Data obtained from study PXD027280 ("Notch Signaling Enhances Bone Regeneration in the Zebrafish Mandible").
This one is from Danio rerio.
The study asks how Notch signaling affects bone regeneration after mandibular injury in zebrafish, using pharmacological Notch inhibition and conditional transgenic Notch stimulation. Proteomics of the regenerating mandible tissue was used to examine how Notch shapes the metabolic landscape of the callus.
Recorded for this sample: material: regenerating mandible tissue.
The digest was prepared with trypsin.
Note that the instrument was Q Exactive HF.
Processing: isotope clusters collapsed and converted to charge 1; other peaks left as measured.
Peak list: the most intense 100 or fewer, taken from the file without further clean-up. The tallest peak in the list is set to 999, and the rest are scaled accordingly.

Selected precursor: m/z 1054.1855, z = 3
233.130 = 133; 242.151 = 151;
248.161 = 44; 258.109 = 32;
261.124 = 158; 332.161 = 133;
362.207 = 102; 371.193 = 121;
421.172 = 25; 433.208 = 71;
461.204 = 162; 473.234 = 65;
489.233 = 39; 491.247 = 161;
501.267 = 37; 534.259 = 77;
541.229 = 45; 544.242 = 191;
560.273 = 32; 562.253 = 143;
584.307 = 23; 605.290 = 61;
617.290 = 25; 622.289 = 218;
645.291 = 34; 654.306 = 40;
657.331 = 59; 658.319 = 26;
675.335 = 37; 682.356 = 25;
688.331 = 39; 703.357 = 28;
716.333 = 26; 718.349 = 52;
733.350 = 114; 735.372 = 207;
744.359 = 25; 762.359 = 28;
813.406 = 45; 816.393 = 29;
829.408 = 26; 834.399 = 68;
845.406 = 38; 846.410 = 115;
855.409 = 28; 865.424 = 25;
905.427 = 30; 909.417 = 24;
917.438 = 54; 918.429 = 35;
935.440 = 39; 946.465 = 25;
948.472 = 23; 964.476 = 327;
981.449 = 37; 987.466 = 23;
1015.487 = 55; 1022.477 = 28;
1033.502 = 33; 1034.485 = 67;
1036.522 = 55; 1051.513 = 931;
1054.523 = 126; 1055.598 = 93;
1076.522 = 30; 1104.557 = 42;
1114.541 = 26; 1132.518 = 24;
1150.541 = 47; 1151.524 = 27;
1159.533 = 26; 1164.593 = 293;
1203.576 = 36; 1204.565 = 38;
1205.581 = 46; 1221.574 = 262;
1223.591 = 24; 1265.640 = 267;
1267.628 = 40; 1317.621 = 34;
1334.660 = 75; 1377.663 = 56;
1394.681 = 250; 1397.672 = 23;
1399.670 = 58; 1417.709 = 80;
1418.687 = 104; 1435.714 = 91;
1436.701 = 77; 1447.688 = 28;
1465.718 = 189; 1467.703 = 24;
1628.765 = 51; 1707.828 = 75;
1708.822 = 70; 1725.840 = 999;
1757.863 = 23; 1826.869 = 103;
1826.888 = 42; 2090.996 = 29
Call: LQEYAQTTSQALTPYAETISTQLMENTK
Conf.: 0.99
Formula: C136H218N34O50S | Calculated monoisotopic mass: 3159.5282 Da | Intensity explained: 80% | Bond coverage: 24 of 27 | Order taken from the database: L1-Q2, T21-Q22, T27-K28
Assigned peaks: 248.161 (y2+); 362.207 (y3+); 491.247 (y4+); 622.289 (y5+); 735.372 (y6+); 964.476 (y8+); 1051.513 (y9+); 1164.593 (y10+); 1265.640 (y11+); 1394.681 (y12+); 1465.718 (y13+); 1628.765 (y14+); 1725.840 (y15+); 1826.888 (y16+); 242.151 (b2+); 371.193 (b3+); 534.259 (b4+); 605.290 (b5+); 733.350 (b6+); 834.399 (b7+); 935.440 (b8+); 1022.477 (b9+); 1150.541 (b10+); 1221.574 (b11+); 1334.660 (b12+); 1435.714 (b13+); 473.234 (y4-H2O+); 718.349 (y6-NH3+); 845.406 (y7-H2O+); 846.410 (y7-NH3+); 946.465 (y8-H2O+); 1033.502 (y9-H2O+); 1034.485 (y9-NH3+); 1377.663 (y12-NH3+); 1707.828 (y15-H2O+); 905.427 (y16-NH3++); 1104.557 (y20-H2O++); 1205.581 (y22-H2O++); 716.333 (b6-NH3+); 816.393 (b7-H2O+); 917.438 (b8-H2O+); 918.429 (b8-NH3+); 1132.518 (b10-H2O+); 1203.576 (b11-H2O+); 1204.565 (b11-NH3+); 1317.621 (b12-NH3+); 1417.709 (b13-H2O+); 1418.687 (b13-NH3+); 233.130 (internal-PY-CO); 258.109 (internal-QE); 261.124 (internal-PY); 332.161 (internal-PYA); 421.172 (internal-QEY); 433.208 (internal-TPYA); 461.204 (internal-PYAE); 562.253 (internal-PYAET); 675.335 (internal-PYAETI); 1708.822 (y15-H2O+ isotope)